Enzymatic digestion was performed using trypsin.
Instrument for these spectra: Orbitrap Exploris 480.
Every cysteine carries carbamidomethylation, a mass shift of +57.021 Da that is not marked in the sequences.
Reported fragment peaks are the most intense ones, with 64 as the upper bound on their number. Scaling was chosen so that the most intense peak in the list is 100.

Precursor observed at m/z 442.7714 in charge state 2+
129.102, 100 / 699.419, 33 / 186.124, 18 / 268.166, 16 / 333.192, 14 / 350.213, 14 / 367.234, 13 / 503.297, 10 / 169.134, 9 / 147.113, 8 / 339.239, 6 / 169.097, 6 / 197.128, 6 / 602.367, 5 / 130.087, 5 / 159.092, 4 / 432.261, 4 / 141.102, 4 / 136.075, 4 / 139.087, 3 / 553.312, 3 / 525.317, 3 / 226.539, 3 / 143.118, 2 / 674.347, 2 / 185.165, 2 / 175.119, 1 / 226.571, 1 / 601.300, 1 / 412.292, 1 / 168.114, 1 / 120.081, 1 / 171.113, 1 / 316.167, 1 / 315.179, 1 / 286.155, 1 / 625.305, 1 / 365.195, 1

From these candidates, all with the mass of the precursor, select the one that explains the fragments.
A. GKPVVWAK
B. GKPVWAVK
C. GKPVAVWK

Pick C, GKPVAVWK. b and y ions matched to peaks: 6 for A, 6 for B and 8 for C.

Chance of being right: 99%
Assignments:
mz,ion
129.102,y1-H2O+
699.419,y6+
186.124,b2+
268.166,b6-NH3++
333.192,y2+
350.213,y6++
367.234,int PVAV
503.297,y4+
169.134,int PV-CO
147.113,y1+
169.097,b2-NH3+
197.128,int PV
602.367,y5+
130.087,y1-NH3+
159.092,imm W
432.261,y3+
553.312,int PVAVW
143.118,int VA-CO
168.114,b2-H2O+
171.113,int VA
316.167,y2-NH3+
315.179,y2-H2O+
286.155,int VW